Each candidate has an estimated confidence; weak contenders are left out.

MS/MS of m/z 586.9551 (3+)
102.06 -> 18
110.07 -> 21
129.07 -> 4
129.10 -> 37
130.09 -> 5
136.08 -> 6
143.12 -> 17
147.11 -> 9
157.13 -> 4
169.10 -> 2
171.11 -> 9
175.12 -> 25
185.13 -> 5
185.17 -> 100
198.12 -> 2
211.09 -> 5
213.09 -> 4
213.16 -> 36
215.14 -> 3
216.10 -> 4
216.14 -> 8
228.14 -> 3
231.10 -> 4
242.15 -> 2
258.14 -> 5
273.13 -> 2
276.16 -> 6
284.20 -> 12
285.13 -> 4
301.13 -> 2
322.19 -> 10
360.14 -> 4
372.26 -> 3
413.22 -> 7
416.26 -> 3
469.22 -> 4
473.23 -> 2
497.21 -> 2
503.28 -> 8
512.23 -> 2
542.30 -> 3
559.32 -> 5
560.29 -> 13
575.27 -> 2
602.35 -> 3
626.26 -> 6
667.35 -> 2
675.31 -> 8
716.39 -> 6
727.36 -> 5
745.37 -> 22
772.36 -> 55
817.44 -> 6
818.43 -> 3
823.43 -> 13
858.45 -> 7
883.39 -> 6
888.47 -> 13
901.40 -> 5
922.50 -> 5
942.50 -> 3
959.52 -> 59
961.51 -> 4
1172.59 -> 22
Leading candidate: SKTEELGIEPDFHEK
Posterior probability: 99%
Modified residues: none; Monoisotopic mass: 1757.8472 Da; Explained intensity: 39%; Backbone bonds with an ion: 10 of 14; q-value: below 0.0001; Source protein: Lon protease 1 (lon1, P37945); Order not shown by the fragments: S1-K2, T3-E5, L6-G7
Fragment assignments: 147.11 (y1) | 276.16 (y2) | 413.22 (y3) | 560.29 (y4) | 675.31 (y5) | 772.36 (y6) | 901.40 (y7) | 216.14 (b2) | 575.27 (b5) | 745.37 (b7) | 858.45 (b8) | 129.10 (y1-18) | 130.09 (y1-17) | 258.14 (y2-18) | 883.39 (y7-18) | 198.12 (b2-18) | 727.36 (b7-18) | 284.20 (int. LGI) | 360.14 (int. TEE) | 473.23 (int. TEEL) | 497.21 (int. PDFH) | 626.26 (int. PDFHE) | 102.06 (Imm-E) | 110.07 (Imm-H)

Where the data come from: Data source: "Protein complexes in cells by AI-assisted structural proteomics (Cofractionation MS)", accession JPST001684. Sample source (organism): Bacillus subtilis subsp. subtilis str. 168. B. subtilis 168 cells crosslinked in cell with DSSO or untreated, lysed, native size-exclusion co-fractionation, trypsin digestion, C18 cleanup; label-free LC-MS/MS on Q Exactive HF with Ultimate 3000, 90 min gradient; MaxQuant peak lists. The sample: strain: 168. The digest was prepared with trypsin.